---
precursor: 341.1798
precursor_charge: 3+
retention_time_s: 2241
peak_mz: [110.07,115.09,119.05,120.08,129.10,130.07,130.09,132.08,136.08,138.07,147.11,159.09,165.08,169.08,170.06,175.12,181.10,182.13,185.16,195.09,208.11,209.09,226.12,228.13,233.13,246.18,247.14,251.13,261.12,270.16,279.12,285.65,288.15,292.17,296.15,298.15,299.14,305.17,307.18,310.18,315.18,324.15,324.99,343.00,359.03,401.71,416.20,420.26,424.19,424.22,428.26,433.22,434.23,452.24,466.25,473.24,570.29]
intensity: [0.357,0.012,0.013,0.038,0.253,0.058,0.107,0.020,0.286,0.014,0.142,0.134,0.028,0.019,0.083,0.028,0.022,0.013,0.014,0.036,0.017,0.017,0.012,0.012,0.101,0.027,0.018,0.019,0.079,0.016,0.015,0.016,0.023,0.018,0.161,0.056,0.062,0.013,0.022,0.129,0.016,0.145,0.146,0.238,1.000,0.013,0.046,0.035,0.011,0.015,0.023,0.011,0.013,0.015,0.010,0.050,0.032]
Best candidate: HWKPYYK, 99%
Elemental formula: C52H68N12O10
Precursor mass error: -0.6 ppm
Explained intensity: 43%
Backbone bonds with an ion: 5 of 6
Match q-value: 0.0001
Organism: Mus musculus
Peak identities: [(110.07, "imm(H)"), (136.08, "imm(Y)"), (129.10, "y1-H2O"), (296.15, "a2"), (324.15, "b2"), (147.11, "y1"), (159.09, "imm(W)"), (310.18, "y2"), (130.09, "y1-NH3"), (473.24, "y3"), (570.29, "y4"), (292.17, "y2-H2O"), (285.65, "y4^2"), (452.24, "b3"), (434.23, "b3-H2O"), (424.19, "internal-PYY")]

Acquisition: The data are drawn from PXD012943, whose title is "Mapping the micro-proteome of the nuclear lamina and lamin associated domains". The material is from Mus musculus. Digestion: trypsin. The fragmentation method was HCD, and the measurements were made on LTQ Orbitrap.